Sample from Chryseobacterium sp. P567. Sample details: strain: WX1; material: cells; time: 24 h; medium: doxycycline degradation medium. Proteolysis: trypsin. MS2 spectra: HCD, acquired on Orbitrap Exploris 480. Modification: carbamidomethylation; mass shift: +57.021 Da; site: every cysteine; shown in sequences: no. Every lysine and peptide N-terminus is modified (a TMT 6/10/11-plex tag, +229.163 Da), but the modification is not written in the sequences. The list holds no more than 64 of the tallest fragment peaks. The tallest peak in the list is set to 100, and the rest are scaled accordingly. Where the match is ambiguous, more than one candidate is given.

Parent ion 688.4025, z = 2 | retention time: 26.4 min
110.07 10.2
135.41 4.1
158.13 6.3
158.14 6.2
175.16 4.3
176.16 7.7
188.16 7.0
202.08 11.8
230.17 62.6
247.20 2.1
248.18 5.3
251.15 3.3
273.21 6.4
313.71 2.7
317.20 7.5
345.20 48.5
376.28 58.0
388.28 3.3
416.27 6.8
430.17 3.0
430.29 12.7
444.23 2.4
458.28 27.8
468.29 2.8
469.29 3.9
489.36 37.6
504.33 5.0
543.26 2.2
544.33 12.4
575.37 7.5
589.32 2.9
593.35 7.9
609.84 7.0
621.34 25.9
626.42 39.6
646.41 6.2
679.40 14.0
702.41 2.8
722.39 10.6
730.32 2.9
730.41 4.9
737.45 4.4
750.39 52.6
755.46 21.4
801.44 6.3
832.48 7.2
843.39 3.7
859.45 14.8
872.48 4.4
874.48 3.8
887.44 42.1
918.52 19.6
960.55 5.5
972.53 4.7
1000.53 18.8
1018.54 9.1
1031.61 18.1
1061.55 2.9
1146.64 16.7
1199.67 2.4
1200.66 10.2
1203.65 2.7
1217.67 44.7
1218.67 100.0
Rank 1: DLYEHLK
Assignment confidence: secure, 99%
Other possibilities: none close
Elemental formula: C58[13C]8H104N12[15N]2O17
Intensity explained: 62%
Marked peaks: 110.07 (imm. H) | 230.17 (tag ion) | 251.15 (int(HL)) | 317.20 (a(1)) | 345.20 (b(1)) | 376.28 (y(1)) | 430.17 (int(YEH)) | 430.29 (a(2)) | 444.23 (b(5)^2+) | 458.28 (b(2)) | 489.36 (y(2)) | 543.26 (int(LYEH)) | 593.35 (a(3)) | 621.34 (b(3)) | 626.42 (y(3)) | 679.40 (precursor-H2O^2+) | 722.39 (a(4)) | 737.45 (y(4)-H2O) | 750.39 (b(4)) | 755.46 (y(4)) | 859.45 (a(5)) | 887.44 (b(5)) | 918.52 (y(5)) | 972.53 (a(6)) | 1000.53 (b(6)) | 1031.61 (y(6))